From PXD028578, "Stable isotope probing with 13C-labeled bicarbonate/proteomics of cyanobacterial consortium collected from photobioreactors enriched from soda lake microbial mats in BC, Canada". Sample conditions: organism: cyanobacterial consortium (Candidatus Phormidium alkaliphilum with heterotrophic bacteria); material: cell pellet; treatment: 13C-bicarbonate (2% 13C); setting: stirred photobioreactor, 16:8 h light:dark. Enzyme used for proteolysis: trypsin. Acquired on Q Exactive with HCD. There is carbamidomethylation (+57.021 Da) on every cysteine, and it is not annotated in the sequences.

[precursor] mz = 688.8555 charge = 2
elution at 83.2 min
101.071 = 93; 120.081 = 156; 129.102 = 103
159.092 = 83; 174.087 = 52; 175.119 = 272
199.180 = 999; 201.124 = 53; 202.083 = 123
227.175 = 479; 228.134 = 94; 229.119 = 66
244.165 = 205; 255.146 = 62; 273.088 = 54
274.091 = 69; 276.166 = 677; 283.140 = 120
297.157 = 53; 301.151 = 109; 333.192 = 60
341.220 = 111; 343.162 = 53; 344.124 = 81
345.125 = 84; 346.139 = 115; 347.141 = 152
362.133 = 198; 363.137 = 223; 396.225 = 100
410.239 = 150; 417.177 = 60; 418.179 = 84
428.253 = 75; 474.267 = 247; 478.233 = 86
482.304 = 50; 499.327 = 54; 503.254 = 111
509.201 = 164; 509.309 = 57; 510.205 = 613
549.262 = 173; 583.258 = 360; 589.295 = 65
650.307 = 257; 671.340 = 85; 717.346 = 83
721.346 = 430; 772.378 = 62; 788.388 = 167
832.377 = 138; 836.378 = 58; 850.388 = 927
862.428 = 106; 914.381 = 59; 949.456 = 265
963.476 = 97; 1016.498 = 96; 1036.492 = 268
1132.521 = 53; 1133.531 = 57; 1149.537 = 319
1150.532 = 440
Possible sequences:
1. LLNSVEATASDTR (0.99)
Calculated monoisotopic mass: 1375.6943 Da
Mass error: +1.5 ppm
Matched intensity: 56%
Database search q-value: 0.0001
Neutral mass: 1375.696 Da
Fragment assignments:
101.071 = 93 [?]; 120.081 = 156 [?]; 129.102 = 103 [?]
159.092 = 83 [?]; 174.087 = 52 [int. NS-CO]; 175.119 = 272 [y1]
199.180 = 999 [a2]; 201.124 = 53 [int. VE-CO]; 202.083 = 123 [int. NS]
227.175 = 479 [b2]; 228.134 = 94 [int. LN]; 229.119 = 66 [int. VE]
244.165 = 205 [?]; 255.146 = 62 [?]; 273.088 = 54 [?]
274.091 = 69 [?]; 276.166 = 677 [y2]; 283.140 = 120 [int. NSV-H2O]
297.157 = 53 [?]; 301.151 = 109 [int. NSV]; 333.192 = 60 [?]
341.220 = 111 [b3]; 343.162 = 53 [?]; 344.124 = 81 [?]
345.125 = 84 [?]; 346.139 = 115 [?]; 347.141 = 152 [?]
362.133 = 198 [?]; 363.137 = 223 [?]; 396.225 = 100 [?]
410.239 = 150 [b4-H2O]; 417.177 = 60 [?]; 418.179 = 84 [?]
428.253 = 75 [b4]; 474.267 = 247 [?]; 478.233 = 86 [?]
482.304 = 50 [?]; 499.327 = 54 [?]; 503.254 = 111 [?]
509.201 = 164 [?]; 509.309 = 57 [b5-H2O]; 510.205 = 613 [?]
549.262 = 173 [y5]; 583.258 = 360 [?]; 589.295 = 65 [?]
650.307 = 257 [y6]; 671.340 = 85 [?]; 717.346 = 83 [?]
721.346 = 430 [y7]; 772.378 = 62 [?]; 788.388 = 167 [?]
832.377 = 138 [y8-H2O]; 836.378 = 58 [?]; 850.388 = 927 [y8]
862.428 = 106 [?]; 914.381 = 59 [?]; 949.456 = 265 [y9]
963.476 = 97 [?]; 1016.498 = 96 [?]; 1036.492 = 268 [y10]
1132.521 = 53 [y11-H2O]; 1133.531 = 57 [y11-H2O iso1]; 1149.537 = 319 [?]
1150.532 = 440 [y11]
Probable co-eluting peptide: FSQDLAQDPTTR (2+, m/z 689.83): 474.27 is y4 | 589.30 is y5 | 788.39 is y7 | 1016.50 is y9